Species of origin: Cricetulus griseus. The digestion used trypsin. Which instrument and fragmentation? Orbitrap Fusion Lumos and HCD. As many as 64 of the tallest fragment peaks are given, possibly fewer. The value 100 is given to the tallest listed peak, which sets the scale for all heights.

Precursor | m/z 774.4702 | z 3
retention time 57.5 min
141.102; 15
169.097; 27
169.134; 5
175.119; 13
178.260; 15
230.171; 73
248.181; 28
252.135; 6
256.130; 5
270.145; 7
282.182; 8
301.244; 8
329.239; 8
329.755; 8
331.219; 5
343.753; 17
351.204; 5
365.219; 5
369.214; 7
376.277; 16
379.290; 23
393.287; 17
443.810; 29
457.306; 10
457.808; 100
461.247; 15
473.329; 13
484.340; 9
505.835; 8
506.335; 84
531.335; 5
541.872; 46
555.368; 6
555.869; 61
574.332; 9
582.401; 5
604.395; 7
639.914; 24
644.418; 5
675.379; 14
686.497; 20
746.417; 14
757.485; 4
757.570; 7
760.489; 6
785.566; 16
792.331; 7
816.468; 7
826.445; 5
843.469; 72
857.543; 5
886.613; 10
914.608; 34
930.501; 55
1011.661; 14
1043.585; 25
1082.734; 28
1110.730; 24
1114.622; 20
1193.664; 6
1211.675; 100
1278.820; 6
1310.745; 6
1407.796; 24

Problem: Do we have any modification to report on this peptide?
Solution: Yes. On the peptide: a TMT 6/10/11-plex tag on the N-terminus and a TMT 6/10/11-plex tag on K2.

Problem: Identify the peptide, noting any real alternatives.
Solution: (tmt)-VK(tmt)VEPVPAISPATLGAASR - 99%

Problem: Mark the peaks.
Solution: PA-CO internal = 141.10; PA internal = 169.10; y1 = 175.12; cleaved tag = 230.17; PAT-H2O internal = 252.14; SPA internal = 256.13; PAT internal = 270.15; PAI internal = 282.18; a1 = 301.24; b1 = 329.24; b2^2 = 343.75; PVPA internal = 365.22; PAIS internal = 369.21; b3^2 = 393.29; b4^2 = 457.81; y5 = 461.25; b5^2 = 506.34; b6^2 = 555.87; y6 = 574.33; b7^2 = 604.40; b8^2 = 639.91; y7 = 675.38; b2 = 686.50; y8 = 746.42; a3 = 757.57; b3 = 785.57; y9-NH3 = 826.45; y9 = 843.47; a4 = 886.61; b4 = 914.61; y10 = 930.50; b5 = 1011.66; y11 = 1043.59; a6 = 1082.73; b6 = 1110.73; y12 = 1114.62; y13-H2O = 1193.66; y13 = 1211.68; b8 = 1278.82; y14 = 1310.75; y15 = 1407.80

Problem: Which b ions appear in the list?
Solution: b1, b2, b3, b4, b5, b6, b7 and b8.

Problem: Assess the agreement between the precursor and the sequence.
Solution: Theoretical m/z = 774.4701, thus error = +0.2 ppm.

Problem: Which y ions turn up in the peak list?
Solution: y1, y5, y6, y7, y8, y9, y10, y11, y12, y13, y14 and y15.